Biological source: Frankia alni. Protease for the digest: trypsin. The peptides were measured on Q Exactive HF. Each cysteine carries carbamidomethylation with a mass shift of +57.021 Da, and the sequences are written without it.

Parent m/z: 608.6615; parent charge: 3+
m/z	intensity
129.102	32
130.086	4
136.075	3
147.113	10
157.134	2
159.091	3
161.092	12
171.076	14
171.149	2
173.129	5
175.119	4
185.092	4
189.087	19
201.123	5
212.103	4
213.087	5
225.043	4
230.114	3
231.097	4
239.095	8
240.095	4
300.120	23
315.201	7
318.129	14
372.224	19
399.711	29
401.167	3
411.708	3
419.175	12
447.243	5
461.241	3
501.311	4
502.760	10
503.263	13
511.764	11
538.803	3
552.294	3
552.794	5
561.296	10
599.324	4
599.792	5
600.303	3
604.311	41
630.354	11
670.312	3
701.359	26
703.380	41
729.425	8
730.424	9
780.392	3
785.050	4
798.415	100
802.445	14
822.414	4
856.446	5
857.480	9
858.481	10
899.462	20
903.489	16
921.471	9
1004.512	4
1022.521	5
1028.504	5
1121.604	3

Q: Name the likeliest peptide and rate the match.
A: IKEAHGGEVTVVTMGPAK (prob. 99%)

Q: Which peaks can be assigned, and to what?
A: 604.311 y6 | 703.380 y7 | 129.102 y1-H2O | 372.224 y4 | 903.489 y9 | 802.445 y8 | 503.263 y5 | 511.764 b10^2 | 561.296 b11^2 | 147.113 y1 | 502.760 b10-H2O^2 | 921.471 b9 | 315.201 y3 | 552.794 b11-NH3^2 | 1022.521 b10 | 201.123 y2-NH3 | 822.414 b8 | 130.086 y1-NH3 | 1004.512 b10-H2O | 552.294 b11-H2O^2 | 1121.604 b11 | 461.241 b9^2 | 411.708 b8^2